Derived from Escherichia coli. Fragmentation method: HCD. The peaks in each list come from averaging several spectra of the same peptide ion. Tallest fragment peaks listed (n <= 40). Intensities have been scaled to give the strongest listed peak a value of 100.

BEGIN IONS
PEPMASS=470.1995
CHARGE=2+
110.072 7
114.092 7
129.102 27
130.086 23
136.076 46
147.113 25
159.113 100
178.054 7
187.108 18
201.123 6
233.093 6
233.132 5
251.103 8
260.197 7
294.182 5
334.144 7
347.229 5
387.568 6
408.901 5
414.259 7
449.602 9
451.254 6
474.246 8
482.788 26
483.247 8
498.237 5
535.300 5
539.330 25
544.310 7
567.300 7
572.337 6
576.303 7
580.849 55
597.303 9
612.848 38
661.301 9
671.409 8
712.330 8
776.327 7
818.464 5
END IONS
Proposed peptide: YDYGM[+15.9949]FK
P(correct): 0.99
Molecular formula: C44H58N8O13S
Intensity explained: 29%
Cleavages seen: 5 of 6
Order not shown by the fragments: G4-M5
Ions assigned:
ion	m/z
y1-H2O	129.102
y1-NH3	130.086
Y immonium	136.076
y1	147.113
a2	251.103
y2	294.182
y4	498.237
y5-CH4SO	597.303
y5	661.301
y6-CH4SO	712.330
y6	776.327